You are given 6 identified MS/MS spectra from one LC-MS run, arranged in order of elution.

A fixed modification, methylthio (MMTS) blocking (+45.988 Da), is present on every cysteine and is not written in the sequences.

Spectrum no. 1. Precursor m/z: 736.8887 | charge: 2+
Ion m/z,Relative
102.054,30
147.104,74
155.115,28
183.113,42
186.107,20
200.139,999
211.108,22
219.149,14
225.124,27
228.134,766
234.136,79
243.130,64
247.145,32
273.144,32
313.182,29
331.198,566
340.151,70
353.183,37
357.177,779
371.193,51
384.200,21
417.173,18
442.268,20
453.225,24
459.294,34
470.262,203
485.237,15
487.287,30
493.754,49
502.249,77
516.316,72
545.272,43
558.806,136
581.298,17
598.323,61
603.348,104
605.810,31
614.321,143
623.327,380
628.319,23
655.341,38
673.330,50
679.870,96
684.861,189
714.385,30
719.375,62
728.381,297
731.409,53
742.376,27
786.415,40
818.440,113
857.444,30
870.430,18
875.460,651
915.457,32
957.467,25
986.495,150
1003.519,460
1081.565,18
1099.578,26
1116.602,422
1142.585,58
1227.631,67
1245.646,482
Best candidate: NIELQGSQSGKPSK (prob. 99%)
Chemical formula: C61H105N19O23
Calculated monoisotopic mass: 1471.7631 Da
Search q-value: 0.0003
Measured neutral mass: 1471.763 Da
Order taken from the database: P12-K14
Peak annotations: 331.20 [y3]; 459.29 [y4]; 516.32 [y5]; 603.35 [y6]; 731.41 [y7]; 818.44 [y8]; 875.46 [y9]; 1003.52 [y10]; 1116.60 [y11]; 558.81 [y11 2+]; 1245.65 [y12]; 623.33 [y12 2+]; 679.87 [y13 2+]; 228.13 [b2]; 357.18 [b3]; 470.26 [b4]; 598.32 [b5]; 655.34 [b6]; 742.38 [b7]; 870.43 [b8]; 957.47 [b9]; 1142.59 [b11]; 442.27 [y4-NH3]; 714.39 [y7-NH3]; 857.44 [y9-H2O]; 986.50 [y10-NH3]; 493.75 [y10-NH3 2+]; 1099.58 [y11-NH3]; 1227.63 [y12-H2O]; 614.32 [y12-H2O 2+]; 211.11 [b2-NH3]; 340.15 [b3-NH3]; 581.30 [b5-NH3]; 200.14 [a2]; 728.38 [parent-NH3 2+]; 353.18 [int ELQ-H2O]; 371.19 [int ELQ]; 102.05 [Imm-E]

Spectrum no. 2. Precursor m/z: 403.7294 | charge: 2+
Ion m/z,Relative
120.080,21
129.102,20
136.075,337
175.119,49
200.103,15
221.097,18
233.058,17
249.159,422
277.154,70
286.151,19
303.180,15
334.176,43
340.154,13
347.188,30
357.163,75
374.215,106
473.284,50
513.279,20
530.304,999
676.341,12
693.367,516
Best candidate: IYGVAQR (prob. 99%)
Chemical formula: C36H59N11O10
Calculated monoisotopic mass: 805.4446 Da
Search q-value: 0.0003
Measured neutral mass: 805.444 Da
Order taken from the database: none
Peak annotations: 175.12 [y1]; 303.18 [y2]; 374.22 [y3]; 473.28 [y4]; 530.30 [y5]; 693.37 [y6]; 347.19 [y6 2+]; 277.15 [b2]; 334.18 [b3]; 286.15 [y2-NH3]; 513.28 [y5-NH3]; 676.34 [y6-NH3]; 249.16 [a2]; 200.10 [int AQ]; 136.08 [Imm-Y]

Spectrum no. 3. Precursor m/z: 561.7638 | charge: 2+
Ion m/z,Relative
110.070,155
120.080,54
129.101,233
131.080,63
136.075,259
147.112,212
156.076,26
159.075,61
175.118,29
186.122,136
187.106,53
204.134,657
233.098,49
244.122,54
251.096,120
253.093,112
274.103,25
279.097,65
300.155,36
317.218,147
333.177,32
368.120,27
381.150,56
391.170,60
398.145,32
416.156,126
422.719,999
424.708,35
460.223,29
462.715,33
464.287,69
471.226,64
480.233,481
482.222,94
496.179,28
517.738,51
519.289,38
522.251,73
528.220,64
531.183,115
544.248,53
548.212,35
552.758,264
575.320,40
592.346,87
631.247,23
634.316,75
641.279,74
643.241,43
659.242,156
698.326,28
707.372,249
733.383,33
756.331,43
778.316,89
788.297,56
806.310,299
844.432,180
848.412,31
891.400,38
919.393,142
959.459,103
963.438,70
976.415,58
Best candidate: YDHDQFLGK (prob. 99%)
Chemical formula: C51H71N13O16
Calculated monoisotopic mass: 1121.5142 Da
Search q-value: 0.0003
Measured neutral mass: 1121.513 Da
Order taken from the database: none
Peak annotations: 147.11 [y1]; 204.13 [y2]; 317.22 [y3]; 464.29 [y4]; 592.35 [y5]; 707.37 [y6]; 844.43 [y7]; 422.72 [y7 2+]; 959.46 [y8]; 480.23 [y8 2+]; 279.10 [b2]; 416.16 [b3]; 531.18 [b4]; 659.24 [b5]; 806.31 [b6]; 919.39 [b7]; 976.42 [b8]; 129.10 [y1-H2O]; 186.12 [y2-H2O]; 187.11 [y2-NH3]; 575.32 [y5-NH3]; 471.23 [y8-H2O 2+]; 398.15 [b3-H2O]; 788.30 [b6-H2O]; 631.25 [a5]; 778.32 [a6]; 891.40 [a7]; 552.76 [parent-H2O 2+]; 253.09 [int DH]; 368.12 [int DHD]; 381.15 [int HDQ]; 496.18 [int DHDQ]; 528.22 [int HDQF]; 110.07 [Imm-H]; 120.08 [Imm-F]; 136.08 [Imm-Y]

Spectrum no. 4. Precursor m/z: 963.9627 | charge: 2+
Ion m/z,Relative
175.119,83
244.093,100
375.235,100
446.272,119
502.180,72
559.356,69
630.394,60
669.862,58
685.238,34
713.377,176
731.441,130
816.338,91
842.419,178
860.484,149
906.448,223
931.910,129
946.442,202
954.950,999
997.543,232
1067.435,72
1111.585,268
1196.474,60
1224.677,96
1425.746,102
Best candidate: DQEESNLNHETALASLR (prob. 99%)
Chemical formula: C78H127N25O32
Calculated monoisotopic mass: 1925.9079 Da
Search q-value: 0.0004
Measured neutral mass: 1925.911 Da
Order taken from the database: S15-L16
Peak annotations: 175.12 [y1]; 375.24 [y3]; 446.27 [y4]; 559.36 [y5]; 630.39 [y6]; 731.44 [y7]; 860.48 [y8]; 997.54 [y9]; 1111.59 [y10]; 1224.68 [y11]; 669.86 [y12 2+]; 1425.75 [y13]; 713.38 [y13 2+]; 842.42 [y15 2+]; 906.45 [y16 2+]; 244.09 [b2]; 502.18 [b4]; 816.34 [b7]; 1067.44 [b9]; 1196.47 [b10]; 685.24 [b6-H2O]; 954.95 [parent-H2O 2+]

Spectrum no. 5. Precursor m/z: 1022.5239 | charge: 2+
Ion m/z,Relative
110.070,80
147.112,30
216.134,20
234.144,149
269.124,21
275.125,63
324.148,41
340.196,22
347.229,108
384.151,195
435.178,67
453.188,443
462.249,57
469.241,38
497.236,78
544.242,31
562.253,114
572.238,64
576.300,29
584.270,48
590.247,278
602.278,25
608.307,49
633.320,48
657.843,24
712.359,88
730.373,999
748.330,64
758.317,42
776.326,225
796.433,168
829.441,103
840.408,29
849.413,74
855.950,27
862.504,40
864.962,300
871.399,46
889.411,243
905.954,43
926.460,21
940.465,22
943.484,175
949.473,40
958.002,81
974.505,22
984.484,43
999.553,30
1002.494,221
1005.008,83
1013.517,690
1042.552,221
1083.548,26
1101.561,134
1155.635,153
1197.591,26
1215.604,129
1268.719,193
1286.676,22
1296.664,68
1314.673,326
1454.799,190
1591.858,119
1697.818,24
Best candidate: EWHHWLIVNVPGNDISK (prob. 99%)
Chemical formula: C95H138N26O25
Calculated monoisotopic mass: 2043.0326 Da
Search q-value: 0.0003
Measured neutral mass: 2043.033 Da
Order taken from the database: N13-D14
Peak annotations: 147.11 [y1]; 234.14 [y2]; 347.23 [y3]; 576.30 [y5]; 633.32 [y6]; 730.37 [y7]; 829.44 [y8]; 943.48 [y9]; 1042.55 [y10]; 1155.64 [y11]; 1268.72 [y12]; 1454.80 [y13]; 1591.86 [y14]; 796.43 [y14 2+]; 864.96 [y15 2+]; 958.00 [y16 2+]; 453.19 [b3]; 590.25 [b4]; 776.33 [b5]; 889.41 [b6]; 1002.49 [b7]; 1101.56 [b8]; 1215.60 [b9]; 608.31 [b9 2+]; 1314.67 [b10]; 657.84 [b10 2+]; 1697.82 [b14]; 849.41 [b14 2+]; 905.95 [b15 2+]; 949.47 [b16 2+]; 216.13 [y2-H2O]; 712.36 [y7-H2O]; 926.46 [y9-NH3]; 855.95 [y15-H2O 2+]; 435.18 [b3-H2O]; 572.24 [b4-H2O]; 758.32 [b5-H2O]; 871.40 [b6-H2O]; 984.48 [b7-H2O]; 1083.55 [b8-H2O]; 1197.59 [b9-H2O]; 1296.66 [b10-H2O]; 840.41 [b14-H2O 2+]; 940.47 [b16-H2O 2+]; 562.25 [a4]; 748.33 [a5]; 974.51 [a7]; 1286.68 [a10]; 1013.52 [parent-H2O 2+]; 269.12 [int PGN]; 275.13 [int HH]; 324.15 [int WH]; 384.15 [int PGND]; 497.24 [int PGNDI]; 584.27 [int PGNDIS]; 110.07 [Imm-H]

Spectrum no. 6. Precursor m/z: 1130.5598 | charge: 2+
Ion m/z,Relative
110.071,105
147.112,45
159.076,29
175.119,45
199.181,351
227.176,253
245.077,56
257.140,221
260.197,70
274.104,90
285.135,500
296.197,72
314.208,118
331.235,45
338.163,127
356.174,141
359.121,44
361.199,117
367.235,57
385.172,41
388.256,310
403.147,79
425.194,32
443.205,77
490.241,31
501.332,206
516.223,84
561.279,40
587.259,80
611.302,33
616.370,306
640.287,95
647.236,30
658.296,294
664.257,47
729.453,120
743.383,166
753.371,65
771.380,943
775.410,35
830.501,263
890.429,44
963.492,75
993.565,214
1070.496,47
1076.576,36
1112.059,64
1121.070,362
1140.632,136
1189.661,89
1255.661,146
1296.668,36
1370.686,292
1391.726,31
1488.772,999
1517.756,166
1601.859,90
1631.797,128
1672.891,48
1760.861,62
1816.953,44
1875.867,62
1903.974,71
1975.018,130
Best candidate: IISADENFDDFYTIDIGALK (prob. 99%)
Chemical formula: C103H154N22O35
Calculated monoisotopic mass: 2259.0947 Da
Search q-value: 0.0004
Measured neutral mass: 2259.105 Da
Order taken from the database: D5-E6, D15-I16
Peak annotations: 147.11 [y1]; 260.20 [y2]; 331.24 [y3]; 388.26 [y4]; 616.37 [y6]; 729.45 [y7]; 830.50 [y8]; 993.57 [y9]; 1140.63 [y10]; 1255.66 [y11]; 1370.69 [y12]; 1517.76 [y13]; 1631.80 [y14]; 1875.87 [y16]; 227.18 [b2]; 314.21 [b3]; 890.43 [b8]; 296.20 [b3-H2O]; 367.24 [b4-H2O]; 611.30 [b6-H2O]; 199.18 [a2]; 274.10 [int SAD]; 359.12 [int DEN]; 403.15 [int SADE]

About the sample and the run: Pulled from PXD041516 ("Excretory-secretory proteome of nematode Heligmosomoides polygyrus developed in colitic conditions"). Derived from Heligmosomoides polygyrus bakeri. Experimental condition: material: excretory-secretory products; time: L4 stage (6 days post infection). The proteins had been digested by trypsin. MS instrument: LTQ Orbitrap Elite.